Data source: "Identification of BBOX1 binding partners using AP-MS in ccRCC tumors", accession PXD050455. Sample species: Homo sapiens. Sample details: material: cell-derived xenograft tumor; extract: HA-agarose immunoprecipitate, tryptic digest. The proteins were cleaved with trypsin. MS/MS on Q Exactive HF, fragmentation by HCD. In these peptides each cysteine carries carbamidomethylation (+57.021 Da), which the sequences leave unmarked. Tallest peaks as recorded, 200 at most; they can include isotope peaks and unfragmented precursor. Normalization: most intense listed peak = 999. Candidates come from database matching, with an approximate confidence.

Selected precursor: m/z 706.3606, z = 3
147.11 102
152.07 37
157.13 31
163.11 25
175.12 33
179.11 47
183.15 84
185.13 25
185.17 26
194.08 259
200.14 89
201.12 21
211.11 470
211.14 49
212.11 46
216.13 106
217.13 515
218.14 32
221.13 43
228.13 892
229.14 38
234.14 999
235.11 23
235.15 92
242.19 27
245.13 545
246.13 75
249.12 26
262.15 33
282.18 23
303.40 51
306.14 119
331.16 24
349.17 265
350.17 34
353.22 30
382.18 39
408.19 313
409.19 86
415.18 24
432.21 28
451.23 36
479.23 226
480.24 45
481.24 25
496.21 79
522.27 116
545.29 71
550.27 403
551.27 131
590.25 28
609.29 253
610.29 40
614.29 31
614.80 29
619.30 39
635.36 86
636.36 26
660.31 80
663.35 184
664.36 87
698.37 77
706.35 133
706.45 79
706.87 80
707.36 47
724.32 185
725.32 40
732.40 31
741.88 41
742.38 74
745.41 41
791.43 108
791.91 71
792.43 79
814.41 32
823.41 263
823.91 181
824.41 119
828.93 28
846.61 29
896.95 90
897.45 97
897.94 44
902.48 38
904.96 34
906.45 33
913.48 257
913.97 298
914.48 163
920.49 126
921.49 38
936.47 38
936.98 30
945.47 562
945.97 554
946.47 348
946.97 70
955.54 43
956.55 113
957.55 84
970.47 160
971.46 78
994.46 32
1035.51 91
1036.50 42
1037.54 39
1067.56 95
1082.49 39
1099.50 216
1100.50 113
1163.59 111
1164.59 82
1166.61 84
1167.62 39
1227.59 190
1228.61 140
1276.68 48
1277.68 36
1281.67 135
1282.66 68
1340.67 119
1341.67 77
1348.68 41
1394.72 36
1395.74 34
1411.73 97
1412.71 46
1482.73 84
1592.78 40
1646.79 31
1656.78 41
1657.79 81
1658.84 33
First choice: VQPFYAALKEFVDLM(+15.99)N(+0.98)SK, 99%
PTMs: oxidation on M15 and deamidation on N16; Molecular formula: C98H149N21O29S; Monoisotopic mass: 2116.0551 Da; Error: +2.3 ppm; Matched intensity: 75%; Protein's organism: Homo sapiens; Neutral mass: 2116.060 Da; Order taken from the database: V1-Q2, F11-V12
Identified fragments:
147.11: y_1
234.14: y_2
349.17: y_3
496.21: y_4
609.29: y_5
724.32: y_6
970.47: y_8
1099.50: y_9
1227.59: y_10
614.29: y_10²⁺
1340.67: y_11
1411.73: y_12
1482.73: y_13
741.88: y_13²⁺
823.41: y_14²⁺
896.95: y_15²⁺
945.47: y_16²⁺
228.13: b_2
216.13: y_2-H2O
331.16: y_3-H2O
432.21: y_4-CH4SO
545.29: y_5-CH4SO
906.45: y_8-CH4SO
1163.59: y_10-CH4SO
814.41: y_14-H2O²⁺
913.48: y_16-CH4SO²⁺
936.47: y_16-H2O²⁺
211.11: b_2-NH3
1276.68: b_11-H2O
200.14: a_2
157.13: internal-AL-CO
185.13: internal-AL
217.13: internal-PF-CO
235.11: internal-YA
242.19: internal-LK
245.13: internal-PF
306.14: internal-YAA
382.18: internal-FYA
408.19: internal-PFY
479.23: internal-PFYA
550.27: internal-PFYAA
663.35: internal-PFYAAL
212.11: b_2-NH3 iso1
218.14: internal-PF-CO iso1
229.14: b_2 iso1
235.15: y_2 iso1
246.13: internal-PF iso1
350.17: y_3 iso1
409.19: internal-PFY iso1
551.27: internal-PFYAA iso1
610.29: y_5 iso1
664.36: internal-PFYAAL iso1
725.32: y_6 iso1
823.91: y_14²⁺ iso1
824.41: y_14²⁺ iso2
897.45: y_15²⁺ iso1
897.94: y_15²⁺ iso2
913.97: y_16-CH4SO²⁺ iso1
914.48: y_16-CH4SO²⁺ iso2
936.98: y_16-H2O²⁺ iso1
945.97: y_16²⁺ iso1
946.47: y_16²⁺ iso2
946.97: y_16²⁺ iso3
1100.50: y_9 iso1
1164.59: y_10-CH4SO iso1
1228.61: y_10 iso1
1277.68: b_11-H2O iso1
1341.67: y_11 iso1